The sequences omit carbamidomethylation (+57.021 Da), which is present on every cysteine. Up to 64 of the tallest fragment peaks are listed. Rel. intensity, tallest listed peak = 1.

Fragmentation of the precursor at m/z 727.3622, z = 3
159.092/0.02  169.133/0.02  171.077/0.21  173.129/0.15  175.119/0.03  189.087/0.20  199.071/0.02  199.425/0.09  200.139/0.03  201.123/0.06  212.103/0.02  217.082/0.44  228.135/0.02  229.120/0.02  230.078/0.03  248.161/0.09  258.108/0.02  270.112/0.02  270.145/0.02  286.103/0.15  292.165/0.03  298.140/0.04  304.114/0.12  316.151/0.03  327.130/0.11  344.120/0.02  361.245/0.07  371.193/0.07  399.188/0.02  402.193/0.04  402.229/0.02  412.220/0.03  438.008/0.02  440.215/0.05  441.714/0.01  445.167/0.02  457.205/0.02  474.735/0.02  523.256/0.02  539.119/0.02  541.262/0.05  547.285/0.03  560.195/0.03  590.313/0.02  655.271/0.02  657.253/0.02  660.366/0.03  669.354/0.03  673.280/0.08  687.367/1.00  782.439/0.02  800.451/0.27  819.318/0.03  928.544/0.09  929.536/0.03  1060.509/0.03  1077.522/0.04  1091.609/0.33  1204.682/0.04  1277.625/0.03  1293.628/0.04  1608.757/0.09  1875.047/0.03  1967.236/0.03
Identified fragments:
248.161,y2 +TK
361.245,y3 +L
590.313,y5 +ND
687.367,y6 +P
800.451,y7 +I
928.544,y8 +K
1091.609,y9 +Y
217.082,b2 +TD
304.114,b3 +S
669.354,y6-H2O
782.439,y7-H2O
199.071,b2-H2O
286.103,b3-H2O
399.188,b4-H2O
189.087,a2
173.129,internal SL-CO
200.139,internal NI-CO
201.123,internal SL
212.103,internal PN
228.135,internal NI
229.120,internal LD
230.078,internal ND
292.165,internal YK
298.140,internal DSL-H2O
316.151,internal DSL
327.130,internal PND
344.120,internal NDN
440.215,internal IPND
445.167,internal TNDN
457.205,internal NDNI
541.262,internal PNDLT
Plausible peptides:
  TDSLDTNDNIYKIPNDLTK, 0.99
Modified residues: none
Molecular formula: C93H150N24O36
Monoisotopic mass: 2179.0645 Da
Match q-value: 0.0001
Order not shown by the fragments: T1-D2, L4-I10, N15-D16, T18-K19

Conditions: Species sampled: Schistosoma mansoni. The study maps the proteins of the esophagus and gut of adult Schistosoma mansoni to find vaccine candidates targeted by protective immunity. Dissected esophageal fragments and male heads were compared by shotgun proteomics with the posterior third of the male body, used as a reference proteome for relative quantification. Experimental condition: material: esophageal fragment; time: adult, 45 days after mouse infection. The peptides come from proteins digested with trypsin.